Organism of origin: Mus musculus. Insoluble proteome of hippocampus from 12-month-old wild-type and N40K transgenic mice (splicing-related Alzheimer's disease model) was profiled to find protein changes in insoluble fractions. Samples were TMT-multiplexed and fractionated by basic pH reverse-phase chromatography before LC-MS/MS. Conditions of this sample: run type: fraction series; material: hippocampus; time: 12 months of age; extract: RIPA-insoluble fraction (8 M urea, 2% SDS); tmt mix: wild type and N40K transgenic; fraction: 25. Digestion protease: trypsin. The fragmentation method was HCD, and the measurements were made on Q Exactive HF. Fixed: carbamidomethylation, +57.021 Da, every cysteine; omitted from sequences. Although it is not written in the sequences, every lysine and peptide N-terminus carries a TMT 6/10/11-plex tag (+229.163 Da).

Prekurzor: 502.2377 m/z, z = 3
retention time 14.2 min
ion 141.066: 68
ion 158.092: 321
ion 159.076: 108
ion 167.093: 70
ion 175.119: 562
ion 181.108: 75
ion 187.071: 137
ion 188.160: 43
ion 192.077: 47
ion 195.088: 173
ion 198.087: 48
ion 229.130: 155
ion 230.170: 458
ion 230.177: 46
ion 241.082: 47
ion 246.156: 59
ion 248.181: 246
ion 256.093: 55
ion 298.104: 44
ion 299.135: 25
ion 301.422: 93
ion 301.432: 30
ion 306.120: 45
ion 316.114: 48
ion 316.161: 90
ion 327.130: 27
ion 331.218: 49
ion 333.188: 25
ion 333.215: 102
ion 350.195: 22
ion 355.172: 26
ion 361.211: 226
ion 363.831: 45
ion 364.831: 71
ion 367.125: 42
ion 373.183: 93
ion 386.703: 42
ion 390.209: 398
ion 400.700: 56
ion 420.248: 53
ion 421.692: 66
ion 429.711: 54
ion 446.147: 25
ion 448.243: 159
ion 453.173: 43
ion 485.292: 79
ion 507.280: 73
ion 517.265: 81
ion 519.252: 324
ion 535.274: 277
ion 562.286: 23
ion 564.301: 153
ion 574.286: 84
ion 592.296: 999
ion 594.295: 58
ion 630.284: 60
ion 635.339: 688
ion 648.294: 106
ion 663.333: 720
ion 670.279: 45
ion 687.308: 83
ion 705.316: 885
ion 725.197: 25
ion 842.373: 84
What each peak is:
| m/z | ion |
|---|---|
| 175.119 | y1+ +R |
| 246.156 | y2+ +A |
| 333.188 | y3+ +S |
| 390.209 | y4+ +G |
| 519.252 | y5+ +E |
| 648.294 | y6+ +E |
| 705.316 | y7+ +G |
| 842.373 | y8+ +H |
| 421.692 | y8++ |
| 361.211 | b1+ +M |
| 448.243 | b2+ +S |
| 535.274 | b3+ +S |
| 592.296 | b4+ +G |
| 663.333 | b5+ +A |
| 400.700 | b6++ +H |
| 630.284 | b11++ |
| 158.092 | y1-NH3+ |
| 229.130 | y2-NH3+ |
| 316.161 | y3-NH3+ |
| 373.183 | y4-NH3+ |
| 687.308 | y7-H2O+ |
| 517.265 | b3-H2O+ |
| 574.286 | b4-H2O+ |
| 333.215 | a1+ |
| 420.248 | a2+ |
| 507.280 | a3+ |
| 564.301 | a4+ |
| 635.339 | a5+ |
| 141.066 | internal-SA-H2O |
| 159.076 | internal-SA |
| 167.093 | internal-HG-CO |
| 187.071 | internal-GE |
| 195.088 | internal-HG |
| 298.104 | internal-GEE-H2O |
| 316.114 | internal-GEE |
| 453.173 | internal-HGEE |
| 230.170 | intact tag |
Best candidate: MSSGAHGEEGSAR [confident, 99%]
Calculated monoisotopic mass: 1503.6939 Da; Specificity: one end was not made by the enzyme